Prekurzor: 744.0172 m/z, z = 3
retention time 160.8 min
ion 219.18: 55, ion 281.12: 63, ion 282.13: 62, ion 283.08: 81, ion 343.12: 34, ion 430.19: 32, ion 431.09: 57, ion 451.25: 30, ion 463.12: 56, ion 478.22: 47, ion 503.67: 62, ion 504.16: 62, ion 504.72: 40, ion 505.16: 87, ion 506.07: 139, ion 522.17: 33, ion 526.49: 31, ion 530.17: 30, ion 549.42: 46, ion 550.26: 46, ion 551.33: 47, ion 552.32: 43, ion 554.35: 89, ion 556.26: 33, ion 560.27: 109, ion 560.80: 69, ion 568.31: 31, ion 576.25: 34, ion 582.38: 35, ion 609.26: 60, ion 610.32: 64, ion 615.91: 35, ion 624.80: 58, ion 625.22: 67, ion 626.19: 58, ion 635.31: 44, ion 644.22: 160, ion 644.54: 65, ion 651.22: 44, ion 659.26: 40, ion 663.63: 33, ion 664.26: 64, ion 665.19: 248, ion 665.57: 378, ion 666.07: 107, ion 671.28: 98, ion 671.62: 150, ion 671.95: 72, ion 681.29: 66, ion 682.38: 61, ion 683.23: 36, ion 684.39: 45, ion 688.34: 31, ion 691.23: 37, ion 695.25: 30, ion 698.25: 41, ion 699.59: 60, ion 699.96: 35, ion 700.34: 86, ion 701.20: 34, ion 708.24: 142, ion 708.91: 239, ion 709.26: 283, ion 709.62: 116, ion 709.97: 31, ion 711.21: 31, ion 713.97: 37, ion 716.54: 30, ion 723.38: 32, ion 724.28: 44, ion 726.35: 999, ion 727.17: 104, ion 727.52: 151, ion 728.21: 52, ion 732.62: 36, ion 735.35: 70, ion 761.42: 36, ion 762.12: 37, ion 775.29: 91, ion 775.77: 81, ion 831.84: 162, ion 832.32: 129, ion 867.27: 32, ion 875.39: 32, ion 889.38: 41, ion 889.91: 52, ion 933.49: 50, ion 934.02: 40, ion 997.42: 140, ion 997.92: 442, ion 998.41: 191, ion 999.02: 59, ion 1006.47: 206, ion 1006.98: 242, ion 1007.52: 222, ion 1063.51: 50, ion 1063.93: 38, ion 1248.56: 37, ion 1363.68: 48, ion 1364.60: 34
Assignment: (+304.21)-NVTEEELEDWLDSM(+15.99)IS (fairly confident, 90%)
PTMs: a TMTpro tag on the N-terminus and oxidation on M14
Molecular formula: C89[13C]7H149N19[15N]2O37S
Error: -1.0 ppm
Matched intensity: 15%
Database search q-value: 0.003
Protein: Cell death regulator Aven (AVEN, Q9NQS1)
Species: Homo sapiens
Observed mass: 2229.030 Da
Order not shown by the fragments: N1-L7, D12-M14, I15-S16
Peak annotations: 219.18 is y2, 550.26 is y5-H2O, 560.27 is b7++, 568.31 is y5, 681.29 is y6, 775.29 is b10++, 831.84 is b11++, 867.27 is y7, 997.92 is b14-H2O++, 1006.47 is b6 or b14++, 1248.56 is b8, 1363.68 is b9, 1364.60 is b9 isotope

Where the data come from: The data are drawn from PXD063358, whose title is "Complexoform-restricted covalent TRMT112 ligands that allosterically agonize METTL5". Derived from Homo sapiens. Sample details: strain: Ramos; material: cells; extract: streptavidin enrichment of probe-labelled proteins (protein-directed ABPP); method: TMT multiplex, MS3, Orbitrap; multiplexed conditions: DMSO or competitors FWG-1A, FWG-1B, FWG-2A, FWG-2B (50 µM, 3 h) followed by alkyne probes FWG-3A, FWG-3B, FWG-4A, FWG-4B (10 µM, 1 h); fraction: 04. Cleaved with trypsin. Fragmentation used: CID. Low-resolution MS/MS; allow 0.5 m/z on fragment masses.